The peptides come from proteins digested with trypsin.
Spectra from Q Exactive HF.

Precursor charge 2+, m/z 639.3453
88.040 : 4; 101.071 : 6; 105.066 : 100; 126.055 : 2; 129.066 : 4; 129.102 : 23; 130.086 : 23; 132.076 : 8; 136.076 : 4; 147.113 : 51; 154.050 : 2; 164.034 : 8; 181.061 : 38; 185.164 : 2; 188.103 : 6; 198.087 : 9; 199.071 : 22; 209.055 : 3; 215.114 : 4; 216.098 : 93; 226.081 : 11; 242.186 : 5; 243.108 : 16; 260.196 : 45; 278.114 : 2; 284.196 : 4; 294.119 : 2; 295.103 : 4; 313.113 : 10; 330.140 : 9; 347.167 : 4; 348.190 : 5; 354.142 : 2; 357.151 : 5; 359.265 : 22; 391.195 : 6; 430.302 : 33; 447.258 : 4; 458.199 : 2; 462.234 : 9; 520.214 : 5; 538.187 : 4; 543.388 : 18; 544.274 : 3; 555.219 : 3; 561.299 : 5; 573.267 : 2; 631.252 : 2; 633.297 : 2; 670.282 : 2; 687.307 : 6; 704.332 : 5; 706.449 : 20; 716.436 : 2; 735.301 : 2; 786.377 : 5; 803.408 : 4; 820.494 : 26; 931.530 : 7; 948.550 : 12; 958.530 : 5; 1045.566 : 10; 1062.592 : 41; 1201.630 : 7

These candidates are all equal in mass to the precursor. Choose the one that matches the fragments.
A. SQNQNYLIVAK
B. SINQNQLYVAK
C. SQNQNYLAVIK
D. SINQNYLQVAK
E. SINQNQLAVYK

C
The matched b and y ions number 11 for A, 1 for B, 13 for C, 1 for D and 1 for E.

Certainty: 99%
Ion assignments:
imm Q: 101.071
y1-H2O: 129.102
y1-NH3: 130.086
imm Y: 136.076
y1: 147.113
a2: 188.103
b2-H2O: 198.087
b2-NH3: 199.071
QN-CO internal: 215.114
b2: 216.098
y2-H2O: 242.186
QN internal: 243.108
y2: 260.196
NY internal: 278.114
LAV internal: 284.196
b3-NH3: 313.113
b3: 330.140
YLA internal: 348.190
NQN internal: 357.151
y3: 359.265
NYL internal: 391.195
y4: 430.302
YLAV internal: 447.258
b4: 458.199
NYLA internal: 462.234
NQNY internal: 520.214
y5: 543.388
b5-NH3: 555.219
y6: 706.449
b6: 735.301
y7: 820.494
y8-NH3: 931.530
y8: 948.550
y9-NH3: 1045.566
y9: 1062.592